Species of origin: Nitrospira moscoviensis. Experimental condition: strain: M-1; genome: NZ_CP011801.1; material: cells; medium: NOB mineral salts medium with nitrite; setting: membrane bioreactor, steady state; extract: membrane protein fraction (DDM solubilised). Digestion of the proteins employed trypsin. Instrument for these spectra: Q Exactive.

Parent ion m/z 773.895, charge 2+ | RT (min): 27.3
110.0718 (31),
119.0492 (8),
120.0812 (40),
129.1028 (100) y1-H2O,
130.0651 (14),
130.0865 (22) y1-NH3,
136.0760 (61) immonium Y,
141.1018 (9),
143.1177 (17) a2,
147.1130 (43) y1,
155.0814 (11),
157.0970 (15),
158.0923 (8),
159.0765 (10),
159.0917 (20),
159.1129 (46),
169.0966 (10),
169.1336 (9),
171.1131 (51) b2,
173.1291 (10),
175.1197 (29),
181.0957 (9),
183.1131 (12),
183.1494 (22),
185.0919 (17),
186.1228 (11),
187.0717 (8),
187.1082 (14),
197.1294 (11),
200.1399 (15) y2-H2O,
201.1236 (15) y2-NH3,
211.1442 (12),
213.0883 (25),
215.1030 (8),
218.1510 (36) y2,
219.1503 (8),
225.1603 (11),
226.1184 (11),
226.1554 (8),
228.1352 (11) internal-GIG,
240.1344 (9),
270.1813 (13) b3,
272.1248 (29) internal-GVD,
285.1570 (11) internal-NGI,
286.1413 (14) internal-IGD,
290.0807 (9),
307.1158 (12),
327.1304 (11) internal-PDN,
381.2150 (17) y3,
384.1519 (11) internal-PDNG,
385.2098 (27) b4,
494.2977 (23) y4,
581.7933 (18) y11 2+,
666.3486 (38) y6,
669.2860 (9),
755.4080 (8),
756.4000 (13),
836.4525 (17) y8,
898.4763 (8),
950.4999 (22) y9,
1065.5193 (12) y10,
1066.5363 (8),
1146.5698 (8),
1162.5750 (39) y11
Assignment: LGVDPDNGIGDLYAK (very high)
Mods: none
Elemental formula: C68H107N17O24
Explained intensity: 55%
Cleavages seen: 11 of 14
From protein: Isocitrate dehydrogenase [NADP] (idh, A0A0K2G8E9)
Location: 290-304
Taxon: Nitrospira moscoviensis
Residues the ladder does not order: L1-G2, G8-I9, G10-D11